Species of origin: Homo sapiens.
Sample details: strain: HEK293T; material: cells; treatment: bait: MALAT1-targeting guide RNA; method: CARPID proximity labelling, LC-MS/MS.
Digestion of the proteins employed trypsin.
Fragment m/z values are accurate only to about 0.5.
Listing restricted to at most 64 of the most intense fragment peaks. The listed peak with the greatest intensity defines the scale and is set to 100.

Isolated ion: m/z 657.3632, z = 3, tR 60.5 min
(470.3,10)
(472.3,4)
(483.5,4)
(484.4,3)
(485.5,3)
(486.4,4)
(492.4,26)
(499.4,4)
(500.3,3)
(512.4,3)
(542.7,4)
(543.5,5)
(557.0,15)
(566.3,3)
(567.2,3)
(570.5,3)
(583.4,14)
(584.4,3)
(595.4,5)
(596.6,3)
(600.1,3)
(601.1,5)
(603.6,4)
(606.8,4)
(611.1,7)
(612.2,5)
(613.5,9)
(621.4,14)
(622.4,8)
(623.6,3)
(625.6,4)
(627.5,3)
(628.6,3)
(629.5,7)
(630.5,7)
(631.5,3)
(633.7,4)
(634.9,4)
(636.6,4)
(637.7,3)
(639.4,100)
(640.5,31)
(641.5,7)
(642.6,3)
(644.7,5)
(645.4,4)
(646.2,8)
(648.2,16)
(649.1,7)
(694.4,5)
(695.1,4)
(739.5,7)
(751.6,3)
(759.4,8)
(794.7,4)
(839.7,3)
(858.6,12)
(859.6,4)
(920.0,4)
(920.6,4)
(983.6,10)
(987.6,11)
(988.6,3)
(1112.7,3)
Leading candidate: YQLLQLVEPFGVISNHL (prob. 99%)
Mods: none; Calculated monoisotopic mass: 1969.0673 Da; Precursor mass error: +0.2 ppm; Bond coverage: 6 of 16; Species: Homo sapiens; Observed mass: 1969.068 Da; Termini: one end was not made by the enzyme; Stretches of unproven order: Y1-L6, P9-F10, G11-V12, S14-L17
Peaks accounted for:
(470.3,10) [y4]
(472.3,4) [?]
(483.5,4) [?]
(484.4,3) [?]
(485.5,3) [?]
(486.4,4) [?]
(492.4,26) [y9²⁺]
(499.4,4) [?]
(500.3,3) [?]
(512.4,3) [?]
(542.7,4) [?]
(543.5,5) [?]
(557.0,15) [y10²⁺]
(566.3,3) [?]
(567.2,3) [?]
(570.5,3) [?]
(583.4,14) [y5]
(584.4,3) [y5 M+1]
(595.4,5) [?]
(596.6,3) [?]
(600.1,3) [?]
(601.1,5) [?]
(603.6,4) [?]
(606.8,4) [?]
(611.1,7) [?]
(612.2,5) [?]
(613.5,9) [?]
(621.4,14) [?]
(622.4,8) [?]
(623.6,3) [?]
(625.6,4) [?]
(627.5,3) [?]
(628.6,3) [?]
(629.5,7) [?]
(630.5,7) [?]
(631.5,3) [?]
(633.7,4) [?]
(634.9,4) [?]
(636.6,4) [?]
(637.7,3) [?]
(639.4,100) [?]
(640.5,31) [?]
(641.5,7) [?]
(642.6,3) [?]
(644.7,5) [?]
(645.4,4) [?]
(646.2,8) [?]
(648.2,16) [?]
(649.1,7) [?]
(694.4,5) [?]
(695.1,4) [?]
(739.5,7) [y7]
(751.6,3) [?]
(759.4,8) [b6]
(794.7,4) [?]
(839.7,3) [?]
(858.6,12) [b7]
(859.6,4) [b7 M+1]
(920.0,4) [?]
(920.6,4) [?]
(983.6,10) [y9]
(987.6,11) [b8]
(988.6,3) [b8 M+1]
(1112.7,3) [y10]